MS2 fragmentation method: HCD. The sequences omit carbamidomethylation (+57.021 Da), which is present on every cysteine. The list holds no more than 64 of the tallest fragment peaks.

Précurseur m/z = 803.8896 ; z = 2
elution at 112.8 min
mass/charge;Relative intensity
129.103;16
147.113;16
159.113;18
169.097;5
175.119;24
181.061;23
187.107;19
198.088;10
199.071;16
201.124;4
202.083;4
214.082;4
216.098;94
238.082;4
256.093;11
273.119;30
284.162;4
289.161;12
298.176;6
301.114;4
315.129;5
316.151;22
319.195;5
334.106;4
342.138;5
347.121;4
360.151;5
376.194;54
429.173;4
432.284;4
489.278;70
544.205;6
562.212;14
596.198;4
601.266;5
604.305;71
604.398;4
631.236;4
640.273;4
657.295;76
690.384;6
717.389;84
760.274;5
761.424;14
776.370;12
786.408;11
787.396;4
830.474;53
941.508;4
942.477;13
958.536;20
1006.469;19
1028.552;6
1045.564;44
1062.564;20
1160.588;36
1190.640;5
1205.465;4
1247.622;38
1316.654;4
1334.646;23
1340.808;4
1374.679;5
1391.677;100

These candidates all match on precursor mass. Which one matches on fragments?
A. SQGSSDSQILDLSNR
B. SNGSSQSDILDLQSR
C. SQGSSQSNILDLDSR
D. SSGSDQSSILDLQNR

The answer is A. Matched b and y ions: 17 for A, 2 for B, 8 for C and 5 for D.

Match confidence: 99%
What each peak is: 175.119 -> y1 | 198.088 -> b2-H2O | 199.071 -> b2-NH3 | 201.124 -> internal LS | 202.083 -> internal SN | 216.098 -> b2 | 256.093 -> b3-NH3 | 273.119 -> b3 | 289.161 -> y2 | 316.151 -> internal DLS | 342.138 -> b4-H2O | 347.121 -> internal GSSD | 360.151 -> b4 | 376.194 -> y3 | 429.173 -> b5-H2O | 489.278 -> y4 | 544.205 -> b6-H2O | 562.212 -> b6 | 604.305 -> y5 | 631.236 -> b7-H2O | 717.389 -> y6 | 760.274 -> b8-NH3 | 830.474 -> y7 | 941.508 -> y8-NH3 | 958.536 -> y8 | 1045.564 -> y9 | 1160.588 -> y10 | 1247.622 -> y11 | 1316.654 -> y12-H2O | 1334.646 -> y12 | 1391.677 -> y13